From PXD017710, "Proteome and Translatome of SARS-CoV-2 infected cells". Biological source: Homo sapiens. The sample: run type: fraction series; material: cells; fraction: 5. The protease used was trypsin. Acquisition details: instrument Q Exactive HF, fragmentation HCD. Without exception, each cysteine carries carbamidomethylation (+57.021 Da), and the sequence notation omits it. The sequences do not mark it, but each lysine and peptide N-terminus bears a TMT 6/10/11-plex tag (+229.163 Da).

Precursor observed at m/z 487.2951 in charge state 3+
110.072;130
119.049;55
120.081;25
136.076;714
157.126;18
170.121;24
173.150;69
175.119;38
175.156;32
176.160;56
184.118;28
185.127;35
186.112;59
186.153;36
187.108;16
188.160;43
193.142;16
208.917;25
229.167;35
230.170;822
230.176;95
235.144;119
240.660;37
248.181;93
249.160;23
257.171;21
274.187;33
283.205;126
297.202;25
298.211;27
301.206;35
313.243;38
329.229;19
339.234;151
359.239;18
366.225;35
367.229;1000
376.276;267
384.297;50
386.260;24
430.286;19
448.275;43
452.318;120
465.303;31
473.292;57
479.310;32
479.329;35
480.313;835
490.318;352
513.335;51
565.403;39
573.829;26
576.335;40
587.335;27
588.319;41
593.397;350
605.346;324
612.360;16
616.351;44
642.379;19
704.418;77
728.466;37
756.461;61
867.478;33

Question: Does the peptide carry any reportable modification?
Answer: Modifications to report: none.

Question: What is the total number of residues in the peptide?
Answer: Length: 8 residues.

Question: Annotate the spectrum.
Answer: {"y1": 376.276, "y2": 490.318, "y3": 605.346, "y4": 704.418, "y5": 867.478, "b1": 367.229, "b1++": 184.118, "b2": 480.313, "b2++": 240.660, "b3": 593.397, "b3++": 297.202, "b4": 756.461, "y2-NH3": 473.292, "y3-H2O": 587.335, "y3-NH3": 588.319, "a1": 339.234, "a2": 452.318, "a3": 565.403, "a4": 728.466, "immonium H": 110.072, "immonium Y": 136.076, "whole tag": 230.170}

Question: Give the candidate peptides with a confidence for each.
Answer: HIIYVDNK
Estimated confidence: 0.99
Runners-up: none